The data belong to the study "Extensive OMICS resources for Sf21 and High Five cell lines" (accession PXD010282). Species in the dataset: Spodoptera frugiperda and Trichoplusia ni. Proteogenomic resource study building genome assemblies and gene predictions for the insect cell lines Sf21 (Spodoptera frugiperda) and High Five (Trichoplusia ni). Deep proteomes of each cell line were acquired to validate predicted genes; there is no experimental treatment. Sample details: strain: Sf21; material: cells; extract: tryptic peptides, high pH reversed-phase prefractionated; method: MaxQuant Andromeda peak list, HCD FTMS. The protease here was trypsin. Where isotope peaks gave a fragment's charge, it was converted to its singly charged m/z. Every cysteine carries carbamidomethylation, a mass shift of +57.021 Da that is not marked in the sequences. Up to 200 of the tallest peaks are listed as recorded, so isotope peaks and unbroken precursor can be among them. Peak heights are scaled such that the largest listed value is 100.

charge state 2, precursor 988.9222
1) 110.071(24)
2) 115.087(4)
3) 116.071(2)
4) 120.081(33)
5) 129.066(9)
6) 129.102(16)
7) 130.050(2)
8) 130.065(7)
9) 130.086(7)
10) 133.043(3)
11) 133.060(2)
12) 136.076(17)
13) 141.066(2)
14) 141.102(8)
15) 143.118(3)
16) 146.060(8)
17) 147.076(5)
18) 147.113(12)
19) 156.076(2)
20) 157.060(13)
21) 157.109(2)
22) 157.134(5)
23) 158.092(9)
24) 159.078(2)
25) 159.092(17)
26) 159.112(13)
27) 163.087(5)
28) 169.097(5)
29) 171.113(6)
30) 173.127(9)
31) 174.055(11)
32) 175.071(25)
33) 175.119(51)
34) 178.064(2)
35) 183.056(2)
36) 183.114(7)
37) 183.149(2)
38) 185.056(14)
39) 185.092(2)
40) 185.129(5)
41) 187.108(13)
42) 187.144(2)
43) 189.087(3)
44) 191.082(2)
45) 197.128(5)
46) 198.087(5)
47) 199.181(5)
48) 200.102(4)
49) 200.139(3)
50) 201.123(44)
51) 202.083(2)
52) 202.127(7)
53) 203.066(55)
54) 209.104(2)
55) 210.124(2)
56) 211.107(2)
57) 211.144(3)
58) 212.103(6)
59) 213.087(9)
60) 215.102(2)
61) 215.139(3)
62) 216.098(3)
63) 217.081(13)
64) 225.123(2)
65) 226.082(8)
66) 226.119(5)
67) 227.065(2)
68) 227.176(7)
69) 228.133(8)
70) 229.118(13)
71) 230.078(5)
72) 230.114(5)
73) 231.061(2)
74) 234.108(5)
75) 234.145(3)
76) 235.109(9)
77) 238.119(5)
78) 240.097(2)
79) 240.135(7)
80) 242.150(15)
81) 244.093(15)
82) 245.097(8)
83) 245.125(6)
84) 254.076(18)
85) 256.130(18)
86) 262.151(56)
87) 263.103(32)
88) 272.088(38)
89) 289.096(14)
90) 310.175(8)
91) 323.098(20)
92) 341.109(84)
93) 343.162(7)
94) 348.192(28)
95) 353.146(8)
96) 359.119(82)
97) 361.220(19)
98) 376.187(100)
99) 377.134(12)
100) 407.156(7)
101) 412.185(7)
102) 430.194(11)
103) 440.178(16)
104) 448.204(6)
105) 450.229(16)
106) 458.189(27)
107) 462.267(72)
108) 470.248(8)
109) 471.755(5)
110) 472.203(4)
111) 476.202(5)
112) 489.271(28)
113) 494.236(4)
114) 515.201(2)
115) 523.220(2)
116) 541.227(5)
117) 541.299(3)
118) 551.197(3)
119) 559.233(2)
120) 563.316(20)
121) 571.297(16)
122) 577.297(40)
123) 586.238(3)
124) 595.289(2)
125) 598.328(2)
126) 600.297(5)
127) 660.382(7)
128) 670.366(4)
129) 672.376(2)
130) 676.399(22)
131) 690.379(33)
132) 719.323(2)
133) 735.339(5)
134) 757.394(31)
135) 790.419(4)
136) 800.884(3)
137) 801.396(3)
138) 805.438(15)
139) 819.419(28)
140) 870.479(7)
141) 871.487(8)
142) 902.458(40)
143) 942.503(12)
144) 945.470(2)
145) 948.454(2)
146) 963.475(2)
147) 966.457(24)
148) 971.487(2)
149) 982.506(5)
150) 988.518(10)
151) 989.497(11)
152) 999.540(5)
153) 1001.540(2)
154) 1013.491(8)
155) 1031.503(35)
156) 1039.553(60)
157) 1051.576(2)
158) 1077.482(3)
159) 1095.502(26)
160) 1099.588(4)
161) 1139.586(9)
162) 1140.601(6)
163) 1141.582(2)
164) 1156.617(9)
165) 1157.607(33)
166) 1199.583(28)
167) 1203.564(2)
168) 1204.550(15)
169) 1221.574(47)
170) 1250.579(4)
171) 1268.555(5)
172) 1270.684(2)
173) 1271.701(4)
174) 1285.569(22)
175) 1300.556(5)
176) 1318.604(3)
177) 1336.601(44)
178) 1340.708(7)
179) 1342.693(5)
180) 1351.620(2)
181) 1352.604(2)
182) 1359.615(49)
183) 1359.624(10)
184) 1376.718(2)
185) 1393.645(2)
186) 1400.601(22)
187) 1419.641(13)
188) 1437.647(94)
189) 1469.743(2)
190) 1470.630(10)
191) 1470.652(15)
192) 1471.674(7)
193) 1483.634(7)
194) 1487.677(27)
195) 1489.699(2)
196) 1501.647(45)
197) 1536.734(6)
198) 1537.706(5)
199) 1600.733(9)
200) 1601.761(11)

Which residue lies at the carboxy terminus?
R, that is, arginine.

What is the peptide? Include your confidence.
DSSSVTDW[Trp->Kynurenin]EM[Oxidation]ELDTVSR
Probability: 90%

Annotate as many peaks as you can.
157.109 y1-H2O; 158.092 y1-NH3; 159.092 Imm-W; 175.071 a2; 175.119 y1; 185.056 b2-H2O; 203.066 b2; 245.125 y2-NH3; 262.151 y2; 272.088 b3-H2O; 359.119 b4-H2O; 361.220 y3; 377.134 b4; 407.156 int. TDW[Trp->Kynurenin]; 448.204 a5; 458.189 b5-H2O; 462.267 y4; 476.202 b5; 559.233 b6-H2O; 577.297 y5; 690.379 y6; 819.419 y7; 902.458 y8-CH4SO; 948.454 y8-H2O; 966.457 y8; 1031.503 y9-CH4SO; 1077.482 y9-H2O; 1095.502 y9; 1221.574 y10-CH4SO; 1268.555 y10-NH3; 1285.569 y10; 1336.601 y11-CH4SO; 1400.601 y11; 1437.647 y12-CH4SO; 1483.634 y12-H2O; 1501.647 y12